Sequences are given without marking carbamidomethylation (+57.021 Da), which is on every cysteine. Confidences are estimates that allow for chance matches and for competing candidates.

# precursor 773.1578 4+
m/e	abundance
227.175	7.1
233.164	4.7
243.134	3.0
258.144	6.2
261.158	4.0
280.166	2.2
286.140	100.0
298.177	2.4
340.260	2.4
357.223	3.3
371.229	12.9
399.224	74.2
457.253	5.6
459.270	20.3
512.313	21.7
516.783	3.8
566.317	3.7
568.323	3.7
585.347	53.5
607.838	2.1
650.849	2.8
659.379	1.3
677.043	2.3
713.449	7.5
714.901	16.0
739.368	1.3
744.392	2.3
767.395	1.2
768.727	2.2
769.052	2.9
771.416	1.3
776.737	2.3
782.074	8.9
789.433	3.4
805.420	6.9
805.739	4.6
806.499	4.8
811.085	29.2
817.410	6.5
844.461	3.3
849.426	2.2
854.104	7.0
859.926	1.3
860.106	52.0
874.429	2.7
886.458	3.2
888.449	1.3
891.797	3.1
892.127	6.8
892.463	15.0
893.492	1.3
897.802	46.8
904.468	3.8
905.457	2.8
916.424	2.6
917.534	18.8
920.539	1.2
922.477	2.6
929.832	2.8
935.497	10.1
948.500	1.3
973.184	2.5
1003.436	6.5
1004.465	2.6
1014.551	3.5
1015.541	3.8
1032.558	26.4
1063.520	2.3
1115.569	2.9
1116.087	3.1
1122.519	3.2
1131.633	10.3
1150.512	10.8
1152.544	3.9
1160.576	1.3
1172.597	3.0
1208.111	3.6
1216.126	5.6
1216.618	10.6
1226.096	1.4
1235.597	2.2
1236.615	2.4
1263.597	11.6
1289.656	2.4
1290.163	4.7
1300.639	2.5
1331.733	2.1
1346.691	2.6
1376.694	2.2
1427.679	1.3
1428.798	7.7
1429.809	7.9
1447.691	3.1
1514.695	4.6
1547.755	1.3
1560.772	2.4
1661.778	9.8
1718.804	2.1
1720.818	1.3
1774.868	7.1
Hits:
  (carb)-ELILFSNSDNERSIPSLVDGFKPGQRK, very strong, 99%
PTMs: carbamylation on the N-terminus; Elemental formula: C135H217N39O44; Calculated mass: 3088.5942 Da; Mass error: +2.6 ppm; Explained intensity: 74%; Bond coverage: 14 of 26; Protein: DNA topoisomerase 2-beta (TOP2B, Q02880); Location: 723-749; Organism: Homo sapiens
Interpreted peaks:
* 227.18 = int(LI)
* 233.16 = int(LF-CO)
* 258.14 = a2
* 261.16 = int(LF)
* 280.17 = int(SIP-H2O)
* 286.14 = b2
* 298.18 = int(SIP)
* 340.26 = int(LIL)
* 357.22 = y6++
* 371.23 = a3
* 399.22 = b3
* 459.27 = y8++
* 512.31 = b4
* 516.78 = y9++
* 566.32 = y10++
* 568.32 = y5-NH3
* 585.35 = y5
* 659.38 = b5
* 713.45 = y6
* 714.90 = y13++
* 782.07 = y21+++
* 811.09 = y22+++
* 860.11 = y23+++
* 897.80 = y24+++
* 917.53 = y8
* 935.50 = y25+++
* 973.18 = y26+++
* 1014.55 = y18++
* 1015.54 = y9-NH3
* 1032.56 = y9
* 1131.63 = y10
* 1172.60 = y21++
* 1216.13 = y22++
* 1216.62 = y22++ 13C
* 1289.66 = y23++
* 1290.16 = y23++ 13C
* 1331.73 = y12
* 1428.80 = y13
* 1429.81 = y13 13C

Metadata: Sample species: Homo sapiens. Conditions of this sample: strain: U2OS; treatment: untreated; time: 0 h; extract: His10-SUMO-2 conjugate purification (denaturing). Cleavage enzyme: trypsin. Ions fragmented via HCD.